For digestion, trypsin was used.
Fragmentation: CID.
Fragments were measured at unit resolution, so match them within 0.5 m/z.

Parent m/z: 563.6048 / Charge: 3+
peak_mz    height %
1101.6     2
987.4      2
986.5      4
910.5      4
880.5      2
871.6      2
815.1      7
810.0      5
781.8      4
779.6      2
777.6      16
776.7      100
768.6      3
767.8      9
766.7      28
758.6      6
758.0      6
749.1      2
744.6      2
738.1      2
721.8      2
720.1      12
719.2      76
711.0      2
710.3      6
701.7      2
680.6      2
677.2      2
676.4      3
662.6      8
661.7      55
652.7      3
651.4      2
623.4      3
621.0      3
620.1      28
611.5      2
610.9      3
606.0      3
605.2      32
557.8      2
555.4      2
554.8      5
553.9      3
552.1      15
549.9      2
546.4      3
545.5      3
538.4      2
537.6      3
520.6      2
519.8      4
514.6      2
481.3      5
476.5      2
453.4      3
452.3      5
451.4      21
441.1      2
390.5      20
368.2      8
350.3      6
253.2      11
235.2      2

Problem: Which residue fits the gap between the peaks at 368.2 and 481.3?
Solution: They sit 113.1 apart, and that matches leucine or isoleucine (L/I) (residue mass 113.1).

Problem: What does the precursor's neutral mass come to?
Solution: 1687.793 Da, from (m/z − 1.00728) × 3.

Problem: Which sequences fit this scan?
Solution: HDDIGLSGDRGDLYR
Conf.: very strong

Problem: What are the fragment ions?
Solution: {"451.4": "y3", "623.4": "y5", "779.6": "y6", "390.5": "y6++", "476.5": "y8++", "519.8": "y9++", "605.2": "y11++", "661.7": "y12++", "719.2": "y13++", "776.7": "y14++", "253.2": "b2", "368.2": "b3", "481.3": "b4", "651.4": "b6", "910.5": "b9", "620.1": "b12++", "676.4": "b13++", "758.0": "b14++", "235.2": "b2-H2O", "452.3": "y3 isotope"}

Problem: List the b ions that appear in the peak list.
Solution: b2, b3, b4, b6, b9, b12, b13 and b14.

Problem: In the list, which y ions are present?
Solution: y3, y5, y6, y8, y9, y11, y12, y13 and y14.

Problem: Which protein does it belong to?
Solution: Uncharacterized protein (CGI_10025210, K1QDU1), residues 123 to 137; number of other genes with the same peptide: 3.